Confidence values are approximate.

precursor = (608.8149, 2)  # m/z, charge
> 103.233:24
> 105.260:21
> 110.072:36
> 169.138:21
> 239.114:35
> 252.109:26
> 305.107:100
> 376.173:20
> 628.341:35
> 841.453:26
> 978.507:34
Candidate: THHNVGGLPER
Confidence: 90%
Formula: C51H81N19O16 | Theoretical neutral mass: 1215.6109 Da | Precursor error: +3.6 ppm | Matched intensity: 56% | Backbone bonds with an ion: 3 of 10 | Source protein: GMP synthase [glutamine-hydrolyzing] (SMACR_09163, A0A8S8ZY63) | Residues: 371-381 | Organism: Sordaria macrospora | Residues whose order the peaks leave open: T1-H2, N4-V5, G6-R11
Assigned peaks:
| m/z | ion |
|---|---|
| 110.07 | imm H |
| 239.11 | b(2) |
| 252.11 | int. HN |
| 376.17 | b(3) |
| 628.34 | y(6) |
| 841.45 | y(8) |
| 978.51 | y(9) |

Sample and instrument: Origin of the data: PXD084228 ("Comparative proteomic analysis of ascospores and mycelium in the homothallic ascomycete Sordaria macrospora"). Species sampled: Sordaria macrospora. Sample conditions: genotype: wild type; medium: SWG medium. Cleavage enzyme: trypsin. Fragmentation was carried out by HCD, with Q Exactive HF as the instrument.